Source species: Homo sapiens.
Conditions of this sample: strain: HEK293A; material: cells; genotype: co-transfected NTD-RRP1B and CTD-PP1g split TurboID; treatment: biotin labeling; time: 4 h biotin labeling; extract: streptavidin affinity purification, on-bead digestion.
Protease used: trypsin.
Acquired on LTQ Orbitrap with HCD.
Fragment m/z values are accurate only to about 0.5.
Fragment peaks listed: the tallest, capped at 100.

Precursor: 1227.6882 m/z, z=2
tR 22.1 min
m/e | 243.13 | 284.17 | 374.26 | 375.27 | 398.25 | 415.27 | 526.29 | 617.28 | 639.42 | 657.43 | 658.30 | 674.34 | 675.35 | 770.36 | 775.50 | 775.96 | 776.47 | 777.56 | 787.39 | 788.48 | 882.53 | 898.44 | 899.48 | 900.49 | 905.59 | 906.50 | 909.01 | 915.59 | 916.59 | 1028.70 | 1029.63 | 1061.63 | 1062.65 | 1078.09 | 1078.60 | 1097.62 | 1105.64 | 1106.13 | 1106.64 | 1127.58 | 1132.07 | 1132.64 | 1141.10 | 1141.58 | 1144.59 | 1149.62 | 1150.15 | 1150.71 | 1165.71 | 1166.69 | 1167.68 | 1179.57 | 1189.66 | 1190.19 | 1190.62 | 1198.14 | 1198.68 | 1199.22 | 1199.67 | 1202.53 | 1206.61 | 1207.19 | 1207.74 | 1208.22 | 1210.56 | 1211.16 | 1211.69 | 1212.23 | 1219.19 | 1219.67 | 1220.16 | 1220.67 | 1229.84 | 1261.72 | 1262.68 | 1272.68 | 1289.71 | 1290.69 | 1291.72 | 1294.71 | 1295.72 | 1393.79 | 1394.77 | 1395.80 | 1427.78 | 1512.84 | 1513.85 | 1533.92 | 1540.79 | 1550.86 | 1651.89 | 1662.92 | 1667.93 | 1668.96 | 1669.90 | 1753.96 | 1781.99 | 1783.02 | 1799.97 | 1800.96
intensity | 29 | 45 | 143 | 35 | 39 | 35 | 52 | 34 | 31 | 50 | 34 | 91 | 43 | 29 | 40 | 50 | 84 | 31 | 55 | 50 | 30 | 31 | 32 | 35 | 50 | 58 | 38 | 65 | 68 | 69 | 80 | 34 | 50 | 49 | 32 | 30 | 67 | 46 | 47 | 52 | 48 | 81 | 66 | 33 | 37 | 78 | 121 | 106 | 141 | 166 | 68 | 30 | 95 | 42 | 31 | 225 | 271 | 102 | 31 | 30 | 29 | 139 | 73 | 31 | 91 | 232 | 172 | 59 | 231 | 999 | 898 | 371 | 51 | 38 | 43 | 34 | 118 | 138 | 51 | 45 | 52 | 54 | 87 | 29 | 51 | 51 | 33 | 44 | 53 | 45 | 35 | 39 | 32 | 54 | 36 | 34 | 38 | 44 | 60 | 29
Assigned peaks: 374.26 (y3 +KAR), 617.28 (y6 +GGE), 674.34 (y7 +G), 787.39 (y8 +L), 915.59 (y9 +K), 1028.70 (y10 +I), 1165.71 (y11 +H), 1294.71 (y12 +E), 1393.79 (y13 +V), 775.50 (y14^2 +R), 284.17 (b3 +ALV), 398.25 (b4 +N), 526.29 (b5 +Q), 639.42 (b6 +L), 776.47 (b7 +H), 905.59 (b8 +E), 1061.63 (b9 +R), 1289.71 (b11 +VE), 1667.93 (b14 +HIK), 657.43 (y7-NH3), 898.44 (y9-NH3), 1272.68 (b11-NH3), 1132.64 (a10), 1261.72 (a11), 1219.67 (p-NH3^2), 375.27 (y3 isotope), 675.35 (y7 isotope), 777.56 (b7 isotope)
What it could be:
1. ALVNQLHERVEHIKLGGGEKAR (prob. 0.99)
Modified residues: none
Formula: C106H180N36O31
Calculated monoisotopic mass: 2453.3615 Da
Share of listed intensity explained: 30%
Cleavages seen: 15 of 21
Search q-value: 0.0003
Protein's organism: Homo sapiens
Precursor neutral mass: 2453.362 Da
Residues whose order the peaks leave open: A1-V3, G17-E19, K20-R22